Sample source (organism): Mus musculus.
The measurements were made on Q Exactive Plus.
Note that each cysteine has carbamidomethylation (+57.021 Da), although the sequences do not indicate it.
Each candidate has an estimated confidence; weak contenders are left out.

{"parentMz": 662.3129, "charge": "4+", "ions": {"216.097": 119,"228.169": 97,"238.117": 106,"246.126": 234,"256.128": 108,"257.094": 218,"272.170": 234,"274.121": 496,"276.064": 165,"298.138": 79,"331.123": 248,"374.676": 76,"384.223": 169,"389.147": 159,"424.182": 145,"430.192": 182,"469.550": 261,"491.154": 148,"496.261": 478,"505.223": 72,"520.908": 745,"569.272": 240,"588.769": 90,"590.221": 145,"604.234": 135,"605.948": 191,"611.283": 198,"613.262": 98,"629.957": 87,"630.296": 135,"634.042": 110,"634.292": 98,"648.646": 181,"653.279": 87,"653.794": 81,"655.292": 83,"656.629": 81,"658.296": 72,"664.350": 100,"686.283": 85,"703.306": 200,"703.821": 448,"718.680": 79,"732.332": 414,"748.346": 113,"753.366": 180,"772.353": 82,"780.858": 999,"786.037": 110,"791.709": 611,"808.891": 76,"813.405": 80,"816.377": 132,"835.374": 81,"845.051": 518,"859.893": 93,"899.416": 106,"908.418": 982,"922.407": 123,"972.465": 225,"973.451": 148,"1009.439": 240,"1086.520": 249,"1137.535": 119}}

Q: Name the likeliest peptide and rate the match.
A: LCDSQVKPSAPGPGDKSSSHDSHPR
P(correct): 99%

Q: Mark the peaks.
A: 780.858 = y15++, 908.418 = y18++, 520.908 = y15+++, 791.709 = y23+++, 845.051 = y24+++, 274.121 = b2, 496.261 = y4, 703.821 = y13++, 732.332 = y14++, 469.550 = y13+++, 1086.520 = b10, 331.123 = int DSQ, 1009.439 = y9, 569.272 = y10++, 246.126 = a2, 272.170 = y2, 972.465 = y19++, 703.306 = b6, 611.283 = y5, 605.948 = y18+++, 430.192 = int DSQV, 648.646 = y19+++, 753.366 = y22+++, 384.223 = int KPSA, 276.064 = int CD, 389.147 = b3, 491.154 = int CDSQ, 424.182 = int PGPGD, 604.234 = b5, 816.377 = y16++, 922.407 = y8, 1137.535 = y10, 216.097 = int SQ, 748.346 = y6, 634.042 = y24++++, 256.128 = int PSA, 899.416 = y18-H2O++, 238.117 = int PSA-H2O, 634.292 = y24++++ isotope, 228.169 = int VK, 859.893 = y17++, 686.283 = b6-NH3, 655.292 = y12++, 835.374 = y7, 374.676 = y6++, 505.223 = y9++